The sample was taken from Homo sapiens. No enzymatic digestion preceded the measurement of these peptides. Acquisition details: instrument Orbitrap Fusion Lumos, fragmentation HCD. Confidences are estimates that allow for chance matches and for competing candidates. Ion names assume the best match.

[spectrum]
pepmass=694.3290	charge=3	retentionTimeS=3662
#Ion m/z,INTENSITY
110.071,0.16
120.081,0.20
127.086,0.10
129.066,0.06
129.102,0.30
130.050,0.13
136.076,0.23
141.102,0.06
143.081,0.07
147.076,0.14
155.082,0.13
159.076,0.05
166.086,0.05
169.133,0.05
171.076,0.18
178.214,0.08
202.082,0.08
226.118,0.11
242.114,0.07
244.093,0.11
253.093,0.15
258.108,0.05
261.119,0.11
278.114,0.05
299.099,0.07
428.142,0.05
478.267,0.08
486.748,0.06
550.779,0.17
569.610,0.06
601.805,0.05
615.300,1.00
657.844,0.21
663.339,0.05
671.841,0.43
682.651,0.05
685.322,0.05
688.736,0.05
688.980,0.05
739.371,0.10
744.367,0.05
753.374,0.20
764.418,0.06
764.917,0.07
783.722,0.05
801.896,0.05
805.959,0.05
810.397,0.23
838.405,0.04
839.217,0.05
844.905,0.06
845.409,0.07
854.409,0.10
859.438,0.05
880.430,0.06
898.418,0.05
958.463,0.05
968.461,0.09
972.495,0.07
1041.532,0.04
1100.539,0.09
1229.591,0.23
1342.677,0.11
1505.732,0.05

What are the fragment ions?
147.076 is y1 +Q; 261.119 is y2 +N; 253.093 is b2 +HD; 972.495 is b8; 486.748 is b8^2; 1100.539 is b9 +Q; 550.779 is b9^2; 1229.591 is b10 +E; 615.300 is b10^2; 1342.677 is b11 +I; 671.841 is b11^2; 1505.732 is b12 +Y; 753.374 is b12^2; 810.397 is b13^2 +N; 129.066 is y1-H2O; 130.050 is y1-NH3; 244.093 is y2-NH3; 744.367 is b12-H2O^2; 844.905 is b14-H2O^2; 202.082 is internal-NS; 258.108 is internal-QE; 278.114 is internal-YN; 110.071 is Imm-H; 136.076 is Imm-Y; 845.409 is b14-H2O^2 13C

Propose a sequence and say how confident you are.
HDSSIRYLQEIYNSNNQ
How sure: 0.99

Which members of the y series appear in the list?
y1 and y2.

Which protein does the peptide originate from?
Fibrinogen gamma chain (FGG, P02679), residues 129 to 145.

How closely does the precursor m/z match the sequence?
Against the calculated m/z of 694.3276, the error is +2.0 ppm.